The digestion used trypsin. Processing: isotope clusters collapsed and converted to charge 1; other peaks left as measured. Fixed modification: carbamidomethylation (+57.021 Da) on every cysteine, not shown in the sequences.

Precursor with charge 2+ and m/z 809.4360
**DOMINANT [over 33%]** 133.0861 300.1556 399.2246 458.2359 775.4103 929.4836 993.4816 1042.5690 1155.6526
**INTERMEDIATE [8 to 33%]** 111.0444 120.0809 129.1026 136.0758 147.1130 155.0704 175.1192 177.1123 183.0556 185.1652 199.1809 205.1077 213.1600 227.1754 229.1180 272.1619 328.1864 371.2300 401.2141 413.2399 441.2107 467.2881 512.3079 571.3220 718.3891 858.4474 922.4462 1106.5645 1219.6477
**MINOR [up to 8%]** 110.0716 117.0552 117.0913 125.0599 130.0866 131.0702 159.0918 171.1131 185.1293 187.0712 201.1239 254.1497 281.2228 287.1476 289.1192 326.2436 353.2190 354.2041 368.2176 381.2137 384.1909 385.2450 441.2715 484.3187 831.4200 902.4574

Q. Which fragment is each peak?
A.
| m/z | ion |
|---|---|
| 120.0809 | imm F |
| 171.1131 | int(LG) |
| 175.1192 | y1 |
| 185.1293 | int(LA) |
| 185.1652 | int(LV-CO) |
| 187.0712 | b2 |
| 199.1809 | int(LL-CO) |
| 201.1239 | int(DL-CO) |
| 213.1600 | int(LV) |
| 227.1754 | int(LL) |
| 229.1180 | int(DL) |
| 272.1619 | a3 |
| 300.1556 | b3 |
| 326.2436 | int(LVL) |
| 328.1864 | int(DLV) |
| 371.2300 | a4 |
| 381.2137 | b4-H2O |
| 384.1909 | y3-NH3 |
| 399.2246 | b4 |
| 401.2141 | y3 |
| 441.2107 | y4-NH3 |
| 441.2715 | int(DLVL) |
| 458.2359 | y4 |
| 512.3079 | b5 |
| 571.3220 | y5 |
| 718.3891 | y6 |
| 775.4103 | y7 |
| 858.4474 | y8-CH4SO |
| 922.4462 | y8 |
| 929.4836 | y9-CH4SO |
| 993.4816 | y9 |
| 1042.5690 | y10-CH4SO |
| 1106.5645 | y10 |
| 1155.6526 | y11-CH4SO |
| 1219.6477 | y11 |

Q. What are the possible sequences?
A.
  ADLVLLAM[Oxidation]GFLGPER | 99%

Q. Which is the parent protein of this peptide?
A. glutamate synthase (NADH) (LOC118262156, A0A9R0EEA1, Spodoptera frugiperda), residues 1958 to 1972 (shared; other genes: 2).

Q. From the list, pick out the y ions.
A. y1, y3, y4, y5, y6, y7, y8, y9, y10 and y11.

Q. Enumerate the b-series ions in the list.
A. b2, b3, b4 and b5.

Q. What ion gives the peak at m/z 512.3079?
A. It is b5 at m/z 512.3079: the first 5 residues (ADLVL), charge 1+.